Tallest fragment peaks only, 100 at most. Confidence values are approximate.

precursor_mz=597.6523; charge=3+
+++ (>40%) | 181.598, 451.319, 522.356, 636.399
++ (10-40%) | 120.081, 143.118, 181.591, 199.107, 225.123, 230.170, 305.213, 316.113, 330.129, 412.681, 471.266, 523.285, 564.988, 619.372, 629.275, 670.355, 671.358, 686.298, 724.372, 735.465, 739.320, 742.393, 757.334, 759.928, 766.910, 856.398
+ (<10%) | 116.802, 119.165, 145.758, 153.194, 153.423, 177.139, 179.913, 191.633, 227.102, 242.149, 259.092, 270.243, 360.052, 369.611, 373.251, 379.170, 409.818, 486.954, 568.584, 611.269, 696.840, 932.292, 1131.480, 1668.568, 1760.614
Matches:
- LQDAEEAVEAVNAK(+304.21) (0.99)
PTMs: a TMTpro tag on K14 | Formula: C70[13C]7H128N18[15N]2O28 | Matched intensity: 41% | Backbone bonds with an ion: 8 of 13 | Precursor neutral mass: 1789.935 Da
Fragment matches: {"y1": 451.319, "y2": 522.356, "y3": 636.399, "y4": 735.465, "b2": 242.149, "b6": 686.298, "b7": 757.334, "b8": 856.398, "y3-NH3": 619.372, "b2-NH3": 225.123, "b7-H2O": 739.320, "int(DAE)": 316.113, "int(AEE)": 330.129, "tag ion": 305.213}

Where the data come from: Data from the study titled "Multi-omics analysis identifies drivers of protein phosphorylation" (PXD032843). The sample material stems from Mus musculus. The sample: strain: Collaborative Cross strains (mixed in multiplex); material: heart; treatment: fasted 6 hours; extract: Fe-NTA phosphopeptide enrichment; multiplexed samples: male and female mice of 58 Collaborative Cross strains plus pooled reference. Proteins were subjected to digestion with trypsin. Fragment ions were generated by HCD.